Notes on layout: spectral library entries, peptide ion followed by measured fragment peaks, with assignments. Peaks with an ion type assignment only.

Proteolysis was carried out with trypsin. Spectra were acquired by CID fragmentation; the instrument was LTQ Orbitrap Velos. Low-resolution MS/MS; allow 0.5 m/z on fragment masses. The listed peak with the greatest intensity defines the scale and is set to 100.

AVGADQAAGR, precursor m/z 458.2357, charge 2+
143.01 9 a2
171.04 13 b2
175.02 2 y1
228.09 4 b3
232.07 7 y2
271.17 5 a4
299.13 9 b4
303.13 11 y3
373.26 24 y8²⁺
374.21 9 y4
414.26 8 b5
415.31 2 b5 iso1
422.58 9 y9²⁺
449.41 44 prec-H2O²⁺
502.24 10 y5
542.25 3 b6
613.26 6 b7
614.35 2 b7 iso1
617.31 27 y6
618.40 4 y6 iso1
684.33 7 b8
688.38 7 y7
689.46 2 y7 iso1
745.38 100 y8
746.35 23 y8 iso1
Confidence: 99%

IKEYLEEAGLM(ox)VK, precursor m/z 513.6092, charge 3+
242.18 3 b2
246.20 3 y2
317.78 15 y6²⁺
373.36 12 y7-H2O²⁺
382.38 8 y7²⁺
388.83 14 b6²⁺
393.27 14 y3
453.41 36 b7²⁺
479.83 16 b8-H2O²⁺
488.94 63 b8²⁺
506.33 18 y4
507.36 2 y4 iso1
534.34 8 b4
563.38 100 y5
564.39 19 y5 iso1
634.49 39 y6
635.46 7 y6 iso1
647.54 18 b11²⁺ or b5
713.60 11 y12²⁺
763.48 17 y7
764.51 8 y7 iso1
776.51 17 b6
777.50 5 b6 iso1
905.58 7 b7
906.62 3 b7 iso1
976.61 2 b8
Confidence: 99%